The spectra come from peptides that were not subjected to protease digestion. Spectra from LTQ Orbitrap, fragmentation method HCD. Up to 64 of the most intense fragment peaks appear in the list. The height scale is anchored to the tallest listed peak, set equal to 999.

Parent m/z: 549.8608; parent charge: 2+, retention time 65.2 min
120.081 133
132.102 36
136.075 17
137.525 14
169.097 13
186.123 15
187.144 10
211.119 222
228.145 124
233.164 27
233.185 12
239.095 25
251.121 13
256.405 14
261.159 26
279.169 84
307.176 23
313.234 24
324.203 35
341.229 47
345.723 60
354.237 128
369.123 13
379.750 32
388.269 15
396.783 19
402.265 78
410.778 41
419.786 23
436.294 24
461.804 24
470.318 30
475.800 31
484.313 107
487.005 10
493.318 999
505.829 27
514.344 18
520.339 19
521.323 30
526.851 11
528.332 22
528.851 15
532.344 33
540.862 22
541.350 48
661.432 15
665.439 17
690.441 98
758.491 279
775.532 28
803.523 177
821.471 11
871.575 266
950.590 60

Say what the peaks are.
mz,ion
132.10,y1 +L
279.17,y2 +F
661.43,y5 +LRL
758.49,y6 +P
379.75,y6++
871.58,y7 +L
436.29,y7++
514.34,y8++ +R
228.15,b2 +AR
341.23,b3 +L
354.24,b6++ +PLR
410.78,b7++ +L
484.31,b8++ +F
261.16,y2-H2O
505.83,y8-NH3++
211.12,b2-NH3
324.20,b3-NH3
690.44,b6-NH3
345.72,b6-NH3++
803.52,b7-NH3
402.27,b7-NH3++
950.59,b8-NH3
475.80,b8-NH3++
313.23,a3
541.35,precursor-NH3++
120.08,imm. F

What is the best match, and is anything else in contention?
ARLPLRLFL [99%]